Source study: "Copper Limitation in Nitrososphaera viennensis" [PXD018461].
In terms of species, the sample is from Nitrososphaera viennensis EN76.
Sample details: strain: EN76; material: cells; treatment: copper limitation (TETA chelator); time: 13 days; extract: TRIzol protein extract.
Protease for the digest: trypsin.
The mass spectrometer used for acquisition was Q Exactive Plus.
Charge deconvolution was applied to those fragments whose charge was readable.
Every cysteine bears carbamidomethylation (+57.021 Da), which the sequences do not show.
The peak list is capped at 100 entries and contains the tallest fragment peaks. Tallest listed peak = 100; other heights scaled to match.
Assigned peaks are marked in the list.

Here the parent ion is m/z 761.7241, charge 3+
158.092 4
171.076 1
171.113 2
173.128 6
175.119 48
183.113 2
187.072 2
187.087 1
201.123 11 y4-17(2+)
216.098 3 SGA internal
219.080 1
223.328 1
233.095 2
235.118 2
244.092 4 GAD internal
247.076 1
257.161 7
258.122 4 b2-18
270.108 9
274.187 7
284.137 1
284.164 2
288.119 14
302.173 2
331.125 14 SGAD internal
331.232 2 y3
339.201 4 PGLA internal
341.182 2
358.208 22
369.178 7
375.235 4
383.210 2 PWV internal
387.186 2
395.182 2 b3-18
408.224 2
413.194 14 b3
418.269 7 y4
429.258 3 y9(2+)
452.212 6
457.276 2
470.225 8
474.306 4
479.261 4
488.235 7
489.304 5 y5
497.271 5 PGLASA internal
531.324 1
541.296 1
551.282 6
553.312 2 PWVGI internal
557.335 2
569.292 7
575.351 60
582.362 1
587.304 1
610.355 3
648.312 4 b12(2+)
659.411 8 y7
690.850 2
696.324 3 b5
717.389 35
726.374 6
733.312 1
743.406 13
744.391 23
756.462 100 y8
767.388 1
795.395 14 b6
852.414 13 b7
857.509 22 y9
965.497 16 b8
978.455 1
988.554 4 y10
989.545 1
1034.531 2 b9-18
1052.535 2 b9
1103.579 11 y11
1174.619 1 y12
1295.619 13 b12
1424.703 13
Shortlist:
#1 FQHPWVGISGADMTPGLASALK, 99%
Modified residues: none | Formula: C104H159N27O29S | Mass error: -0.6 ppm | Matched intensity: 44% | Bonds covered: 15 of 21 | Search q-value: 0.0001 | Protein's organism: Nitrososphaera viennensis | Precursor neutral mass: 2282.150 Da | Stretches of unproven order: F1-H3, P4-W5, G16-L17, A20-K22